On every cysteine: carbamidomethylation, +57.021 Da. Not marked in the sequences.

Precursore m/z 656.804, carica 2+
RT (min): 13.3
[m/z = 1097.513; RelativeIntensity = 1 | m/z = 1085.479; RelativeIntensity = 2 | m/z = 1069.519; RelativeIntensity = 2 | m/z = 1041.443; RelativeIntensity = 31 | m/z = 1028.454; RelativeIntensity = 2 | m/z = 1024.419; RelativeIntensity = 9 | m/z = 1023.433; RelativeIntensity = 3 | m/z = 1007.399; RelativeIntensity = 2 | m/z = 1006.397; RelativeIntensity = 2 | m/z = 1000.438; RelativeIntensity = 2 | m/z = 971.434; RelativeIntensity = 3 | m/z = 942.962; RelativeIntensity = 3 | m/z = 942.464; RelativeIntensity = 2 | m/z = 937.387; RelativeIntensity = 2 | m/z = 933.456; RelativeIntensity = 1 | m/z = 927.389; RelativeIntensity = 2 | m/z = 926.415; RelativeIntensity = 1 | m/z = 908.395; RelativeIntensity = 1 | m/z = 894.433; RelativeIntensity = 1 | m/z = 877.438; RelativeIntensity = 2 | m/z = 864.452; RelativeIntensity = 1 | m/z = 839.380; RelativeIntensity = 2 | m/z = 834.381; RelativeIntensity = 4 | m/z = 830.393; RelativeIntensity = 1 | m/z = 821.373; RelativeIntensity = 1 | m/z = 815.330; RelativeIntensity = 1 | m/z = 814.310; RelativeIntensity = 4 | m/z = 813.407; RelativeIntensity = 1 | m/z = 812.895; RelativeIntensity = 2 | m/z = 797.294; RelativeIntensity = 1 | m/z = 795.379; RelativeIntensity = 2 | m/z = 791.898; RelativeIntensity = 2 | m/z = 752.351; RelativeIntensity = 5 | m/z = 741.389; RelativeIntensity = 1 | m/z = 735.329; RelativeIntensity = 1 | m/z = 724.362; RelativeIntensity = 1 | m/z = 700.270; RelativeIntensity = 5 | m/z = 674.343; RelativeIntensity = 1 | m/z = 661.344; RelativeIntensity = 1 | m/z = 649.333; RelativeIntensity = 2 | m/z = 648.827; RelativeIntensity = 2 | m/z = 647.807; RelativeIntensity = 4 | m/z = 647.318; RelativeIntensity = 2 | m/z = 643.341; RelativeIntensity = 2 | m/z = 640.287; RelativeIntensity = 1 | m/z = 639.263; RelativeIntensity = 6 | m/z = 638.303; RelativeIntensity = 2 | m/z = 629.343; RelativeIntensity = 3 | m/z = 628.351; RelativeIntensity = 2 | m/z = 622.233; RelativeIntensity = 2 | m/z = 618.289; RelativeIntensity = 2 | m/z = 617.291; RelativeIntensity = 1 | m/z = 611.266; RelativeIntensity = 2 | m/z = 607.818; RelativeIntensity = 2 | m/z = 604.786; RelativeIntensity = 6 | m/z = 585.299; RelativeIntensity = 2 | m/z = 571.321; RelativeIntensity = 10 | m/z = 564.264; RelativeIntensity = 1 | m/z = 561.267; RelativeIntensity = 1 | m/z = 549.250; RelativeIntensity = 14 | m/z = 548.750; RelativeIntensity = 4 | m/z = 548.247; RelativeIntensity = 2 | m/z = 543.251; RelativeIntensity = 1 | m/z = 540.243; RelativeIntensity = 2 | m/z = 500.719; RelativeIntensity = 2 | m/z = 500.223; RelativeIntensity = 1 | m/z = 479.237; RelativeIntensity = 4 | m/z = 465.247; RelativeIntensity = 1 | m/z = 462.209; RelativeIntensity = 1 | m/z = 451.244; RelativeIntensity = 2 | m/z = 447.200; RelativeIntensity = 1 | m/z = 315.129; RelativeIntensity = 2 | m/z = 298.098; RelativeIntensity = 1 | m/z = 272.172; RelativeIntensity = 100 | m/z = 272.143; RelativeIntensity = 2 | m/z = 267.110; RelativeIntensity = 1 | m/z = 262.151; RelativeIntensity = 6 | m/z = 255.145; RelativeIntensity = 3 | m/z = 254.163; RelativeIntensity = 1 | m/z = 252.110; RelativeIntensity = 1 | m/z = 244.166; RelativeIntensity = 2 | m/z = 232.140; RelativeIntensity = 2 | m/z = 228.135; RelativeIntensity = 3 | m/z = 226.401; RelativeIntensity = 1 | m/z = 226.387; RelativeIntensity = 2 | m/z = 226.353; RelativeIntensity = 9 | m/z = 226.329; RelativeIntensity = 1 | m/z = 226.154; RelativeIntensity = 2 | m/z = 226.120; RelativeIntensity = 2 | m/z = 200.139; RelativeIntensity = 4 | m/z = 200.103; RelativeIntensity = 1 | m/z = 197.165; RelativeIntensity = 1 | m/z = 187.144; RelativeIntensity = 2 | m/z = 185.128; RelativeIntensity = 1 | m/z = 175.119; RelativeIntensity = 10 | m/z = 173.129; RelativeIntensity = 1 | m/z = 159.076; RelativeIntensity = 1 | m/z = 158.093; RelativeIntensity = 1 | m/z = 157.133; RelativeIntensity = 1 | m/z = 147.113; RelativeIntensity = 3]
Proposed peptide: NLNHCISSDPR [confident, 99%]
Backbone bonds with an ion: 9 of 10
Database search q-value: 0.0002
Neutral mass: 1311.593 Da
Residues whose order the peaks leave open: N1-L2
Assigned peaks: y1-NH3 (158.093); y1 (175.119); a2 (200.139); b2 (228.135); internal NH (252.110); y2-H2O (254.163); y2-NH3 (255.145); y2 (272.172); internal HC (298.098); a4 (451.244); b4-NH3 (462.209); b4 (479.237); y5 (561.267); b5 (639.263); parent-H2O^2 (647.807); y6 (674.343); a6 (724.362); b6-NH3 (735.329); b6 (752.351); b7-H2O (821.373); y7 (834.381); b7 (839.380); b8 (926.415); y8 (971.434); b9-H2O (1023.433); b9-NH3 (1024.419); b9 (1041.443); y9 (1085.479)

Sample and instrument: This sample is of Homo sapiens origin. Experimental condition: strain: MCF7; material: cells; extract: pan-14-3-3 immunoprecipitation. Protein digestion was performed with trypsin. The mass spectrometer used was Orbitrap Exploris 480, with HCD as the fragmentation method.